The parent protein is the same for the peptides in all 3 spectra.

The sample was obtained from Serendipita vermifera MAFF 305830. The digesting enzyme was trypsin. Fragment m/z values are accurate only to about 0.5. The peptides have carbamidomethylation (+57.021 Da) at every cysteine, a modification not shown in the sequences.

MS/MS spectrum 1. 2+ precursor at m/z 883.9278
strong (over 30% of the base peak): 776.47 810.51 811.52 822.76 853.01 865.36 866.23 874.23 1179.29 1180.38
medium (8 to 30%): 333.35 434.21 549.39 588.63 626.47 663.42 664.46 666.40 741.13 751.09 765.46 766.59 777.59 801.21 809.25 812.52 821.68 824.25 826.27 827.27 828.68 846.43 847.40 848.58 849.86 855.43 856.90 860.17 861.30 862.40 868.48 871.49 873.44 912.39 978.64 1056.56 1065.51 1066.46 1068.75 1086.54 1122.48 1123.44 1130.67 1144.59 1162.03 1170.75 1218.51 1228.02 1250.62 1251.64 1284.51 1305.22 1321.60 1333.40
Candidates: {"VSTSAAAGGSTTLNDTWK": "99%"}
Matched peaks:
- y2, 333.35
- y3, 434.21
- y4, 549.39
- y5, 663.42
- y6, 776.47
- y6 iso1, 777.59
- y8, 978.64
- y9, 1065.51
- y9 iso1, 1066.46
- b13-H2O, 1086.54
- y10, 1122.48
- y10 iso1, 1123.44
- y11, 1179.29
- y11 iso1, 1180.38
- b14, 1218.51
- y12, 1250.62
- y12 iso1, 1251.64
- y13, 1321.60

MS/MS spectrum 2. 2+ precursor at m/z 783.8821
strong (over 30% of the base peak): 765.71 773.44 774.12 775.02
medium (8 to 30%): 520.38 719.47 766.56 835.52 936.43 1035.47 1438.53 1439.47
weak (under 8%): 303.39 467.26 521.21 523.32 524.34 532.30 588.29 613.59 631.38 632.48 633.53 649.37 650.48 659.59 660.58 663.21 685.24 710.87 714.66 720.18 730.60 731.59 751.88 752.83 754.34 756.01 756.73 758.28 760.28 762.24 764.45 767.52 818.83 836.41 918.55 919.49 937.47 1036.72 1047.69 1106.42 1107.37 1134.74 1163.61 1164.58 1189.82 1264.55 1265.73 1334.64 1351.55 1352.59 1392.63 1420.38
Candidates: {"KSSTGAVTWESGSNR": "99%"}
Matched peaks:
- y5, 520.38
- y5 iso1, 521.21
- b6, 532.30
- y6, 649.37
- y6 iso1, 650.48
- y7, 835.52
- y7 iso1, 836.41
- y8, 936.43
- y8 iso1, 937.47
- y9, 1035.47
- b10, 1047.69
- b11, 1134.74
- y12, 1264.55
- y12 iso1, 1265.73
- y13-NH3, 1334.64
- y13, 1351.55
- y13 iso1, 1352.59
- b14, 1392.63
- y14, 1438.53
- y14 iso1, 1439.47

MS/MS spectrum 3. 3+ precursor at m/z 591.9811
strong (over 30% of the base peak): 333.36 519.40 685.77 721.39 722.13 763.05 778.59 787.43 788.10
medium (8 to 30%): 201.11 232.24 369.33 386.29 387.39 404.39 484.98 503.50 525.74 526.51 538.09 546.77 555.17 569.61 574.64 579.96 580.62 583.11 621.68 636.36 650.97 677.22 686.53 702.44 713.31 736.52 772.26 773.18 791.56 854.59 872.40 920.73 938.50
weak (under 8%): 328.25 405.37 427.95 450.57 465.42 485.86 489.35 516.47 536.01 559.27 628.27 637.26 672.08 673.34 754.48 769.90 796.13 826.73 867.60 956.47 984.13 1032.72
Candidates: {"SIWSINSAAAAGAAVATGR": "99%"}
Matched peaks:
- b2, 201.11
- y2, 232.24
- y3, 333.36
- b3-H2O, 369.33
- y4-H2O, 386.29
- y4, 404.39
- y4 iso1, 405.37
- y5, 503.50
- y6, 574.64
- b14^2+, 636.36
- y15^2+, 650.97
- b15-H2O^2+, 677.22
- b15^2+ or y16-H2O^2+, 685.77
- y8, 702.44
- b16^2+, 721.39
- b17-H2O^2+, 763.05
- b17^2+, 772.26
- y17-H2O^2+, 778.59
- y17^2+, 787.43
- b18-H2O^2+, 791.56

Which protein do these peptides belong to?
Glucoamylase (M408DRAFT_328496, A0A0C2WVD7).

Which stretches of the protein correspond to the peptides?
SIWSINSAAAAGAAVATGR (377-395), KSSTGAVTWESGSNR (624-638), VSTSAAAGGSTTLNDTWK (639-656).

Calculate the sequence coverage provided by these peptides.
52 of the 656 residues, or 8%.